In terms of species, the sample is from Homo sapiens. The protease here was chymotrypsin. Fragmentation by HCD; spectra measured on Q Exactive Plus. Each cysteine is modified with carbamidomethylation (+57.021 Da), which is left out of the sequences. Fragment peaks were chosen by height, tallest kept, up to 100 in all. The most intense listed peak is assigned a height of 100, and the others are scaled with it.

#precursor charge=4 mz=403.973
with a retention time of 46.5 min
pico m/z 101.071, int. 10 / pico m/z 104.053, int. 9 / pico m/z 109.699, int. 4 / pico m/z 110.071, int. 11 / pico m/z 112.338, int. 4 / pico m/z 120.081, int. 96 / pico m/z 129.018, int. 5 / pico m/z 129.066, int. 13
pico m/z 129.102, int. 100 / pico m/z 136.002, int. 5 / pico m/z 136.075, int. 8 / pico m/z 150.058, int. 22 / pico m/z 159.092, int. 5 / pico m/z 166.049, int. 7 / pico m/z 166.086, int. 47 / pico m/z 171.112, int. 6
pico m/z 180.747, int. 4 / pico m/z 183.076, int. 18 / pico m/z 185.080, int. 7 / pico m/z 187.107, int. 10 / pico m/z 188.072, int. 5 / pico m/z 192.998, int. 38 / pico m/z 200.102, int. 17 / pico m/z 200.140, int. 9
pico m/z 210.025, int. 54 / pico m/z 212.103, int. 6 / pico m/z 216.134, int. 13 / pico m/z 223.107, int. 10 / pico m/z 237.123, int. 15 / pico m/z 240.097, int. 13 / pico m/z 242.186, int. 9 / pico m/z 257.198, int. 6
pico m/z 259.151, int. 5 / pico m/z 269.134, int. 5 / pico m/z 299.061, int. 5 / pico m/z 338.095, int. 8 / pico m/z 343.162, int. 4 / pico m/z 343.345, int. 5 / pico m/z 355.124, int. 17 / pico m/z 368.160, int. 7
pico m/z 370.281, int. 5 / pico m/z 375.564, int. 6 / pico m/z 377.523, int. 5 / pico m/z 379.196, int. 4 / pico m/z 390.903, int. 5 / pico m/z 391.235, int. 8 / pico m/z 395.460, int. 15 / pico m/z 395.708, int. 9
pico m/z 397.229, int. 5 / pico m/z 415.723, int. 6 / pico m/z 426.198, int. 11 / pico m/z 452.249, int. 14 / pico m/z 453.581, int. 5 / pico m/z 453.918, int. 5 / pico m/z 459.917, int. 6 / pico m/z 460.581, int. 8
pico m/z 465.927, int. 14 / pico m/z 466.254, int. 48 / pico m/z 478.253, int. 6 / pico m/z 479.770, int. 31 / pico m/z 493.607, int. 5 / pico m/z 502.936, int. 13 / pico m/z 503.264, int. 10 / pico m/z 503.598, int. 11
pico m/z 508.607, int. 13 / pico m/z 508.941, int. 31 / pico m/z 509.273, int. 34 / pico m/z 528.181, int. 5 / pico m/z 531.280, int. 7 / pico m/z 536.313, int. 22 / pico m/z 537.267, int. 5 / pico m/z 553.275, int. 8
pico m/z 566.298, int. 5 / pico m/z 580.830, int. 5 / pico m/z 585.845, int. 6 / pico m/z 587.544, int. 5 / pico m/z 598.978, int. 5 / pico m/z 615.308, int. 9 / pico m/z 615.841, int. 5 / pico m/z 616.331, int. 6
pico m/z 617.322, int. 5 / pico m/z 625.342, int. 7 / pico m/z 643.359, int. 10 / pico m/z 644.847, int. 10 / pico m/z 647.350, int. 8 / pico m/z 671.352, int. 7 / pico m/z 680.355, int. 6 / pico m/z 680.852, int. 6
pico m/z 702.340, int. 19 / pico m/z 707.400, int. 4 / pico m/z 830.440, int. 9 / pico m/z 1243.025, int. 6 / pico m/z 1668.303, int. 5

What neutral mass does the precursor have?
First m/z − 1.00728, then × 4: 1611.863 Da.

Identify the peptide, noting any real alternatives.
AQQDVLKKSYSKAF (99%)

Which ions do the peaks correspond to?
101.071 -> Imm-Q | 120.081 -> Imm-F | 136.075 -> Imm-Y | 166.086 -> y1 | 183.076 -> b2-NH3 | 200.102 -> b2 | 237.123 -> y2 | 343.162 -> y6-NH3++ | 370.281 -> internal-LKK | 379.196 -> internal-KSY | 390.903 -> y10+++ | 415.723 -> y7++ | 452.249 -> y4 | 479.770 -> y8++ | 536.313 -> y9++ | 585.845 -> y10++ | 615.308 -> y5 | 643.359 -> y11++ | 702.340 -> y6 | 830.440 -> y7

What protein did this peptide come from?
2',3'-cyclic-nucleotide 3'-phosphodiesterase (CNP, P09543), residues 269 to 282.

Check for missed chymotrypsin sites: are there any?
Missed cleavages: 2; C-terminal to L6 and Y10.

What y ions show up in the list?
y1, y2, y4, y5, y6, y7, y8, y9, y10 and y11.